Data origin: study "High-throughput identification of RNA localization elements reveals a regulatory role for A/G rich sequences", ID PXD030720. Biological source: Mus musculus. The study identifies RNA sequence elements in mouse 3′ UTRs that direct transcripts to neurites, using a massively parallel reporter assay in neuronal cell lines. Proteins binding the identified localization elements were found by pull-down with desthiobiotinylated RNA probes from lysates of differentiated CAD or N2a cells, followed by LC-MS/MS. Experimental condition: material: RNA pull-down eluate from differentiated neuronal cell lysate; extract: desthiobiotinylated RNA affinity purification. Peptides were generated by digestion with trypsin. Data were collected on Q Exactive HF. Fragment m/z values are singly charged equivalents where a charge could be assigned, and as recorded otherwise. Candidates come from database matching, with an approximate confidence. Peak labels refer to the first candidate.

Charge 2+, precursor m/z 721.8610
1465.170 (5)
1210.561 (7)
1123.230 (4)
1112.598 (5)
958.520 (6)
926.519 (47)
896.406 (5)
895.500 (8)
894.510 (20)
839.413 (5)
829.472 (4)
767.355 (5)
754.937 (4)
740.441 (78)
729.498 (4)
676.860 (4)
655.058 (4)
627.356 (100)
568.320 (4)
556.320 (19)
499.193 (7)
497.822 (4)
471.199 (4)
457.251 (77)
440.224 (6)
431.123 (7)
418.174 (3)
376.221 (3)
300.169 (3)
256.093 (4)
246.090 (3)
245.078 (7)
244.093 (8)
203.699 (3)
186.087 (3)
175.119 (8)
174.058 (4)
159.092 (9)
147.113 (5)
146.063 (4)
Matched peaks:
y1 175.119
y5 457.251
y6 556.320
y7 627.356
y8 740.441
y9 926.519
y10 1112.598
b3 244.093
y5-NH3 440.224
b5-H2O 499.193
internal-GAG 186.087
internal-WL 300.169
Imm-W 159.092
Interpretation: DAGSWWLAVPGAGR (confidence 0.99)
Modifications: none; Calculated monoisotopic mass: 1441.7102 Da; Explained intensity: 72%; Cleavages seen: 8 of 13; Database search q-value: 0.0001; Order not shown by the fragments: D1-G3, P10-G13